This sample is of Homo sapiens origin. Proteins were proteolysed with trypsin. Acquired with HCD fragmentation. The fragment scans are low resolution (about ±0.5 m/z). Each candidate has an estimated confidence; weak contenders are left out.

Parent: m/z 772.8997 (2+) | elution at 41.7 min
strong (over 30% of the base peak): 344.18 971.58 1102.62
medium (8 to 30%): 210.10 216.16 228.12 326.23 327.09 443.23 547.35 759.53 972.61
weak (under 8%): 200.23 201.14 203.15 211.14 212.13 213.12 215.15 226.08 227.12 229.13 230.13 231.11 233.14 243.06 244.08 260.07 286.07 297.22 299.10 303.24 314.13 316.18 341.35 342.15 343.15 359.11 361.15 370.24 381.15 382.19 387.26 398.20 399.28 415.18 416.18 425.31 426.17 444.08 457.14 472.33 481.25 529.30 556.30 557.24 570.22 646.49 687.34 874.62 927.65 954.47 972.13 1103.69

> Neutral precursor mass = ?
It is 1543.785 Da, since (m/z − 1.00728) × 2 gives that value.

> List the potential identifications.
TNQVMPDIVMLQR, 99%

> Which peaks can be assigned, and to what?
[(216.16, "b2"), (303.24, "y2"), (316.18, "a3"), (326.23, "b3-H2O"), (327.09, "b3-NH3"), (344.18, "b3"), (415.18, "a4"), (425.31, "b4-H2O"), (426.17, "b4-NH3"), (443.23, "b4"), (444.08, "b4 iso1"), (529.30, "y4-H2O"), (547.35, "y4"), (556.30, "b5-H2O"), (646.49, "y5"), (759.53, "y6"), (874.62, "y7"), (971.58, "y8"), (1102.62, "y9"), (1103.69, "y9 iso1")]

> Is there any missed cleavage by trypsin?
It has none.

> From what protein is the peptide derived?
Dual specificity tyrosine-phosphorylation-regulated kinase 1A (DYRK1A, Q13627), residues 67 to 79.

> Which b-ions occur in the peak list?
b2, b3 and b4.

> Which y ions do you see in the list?
y2, y4, y5, y6, y7, y8 and y9.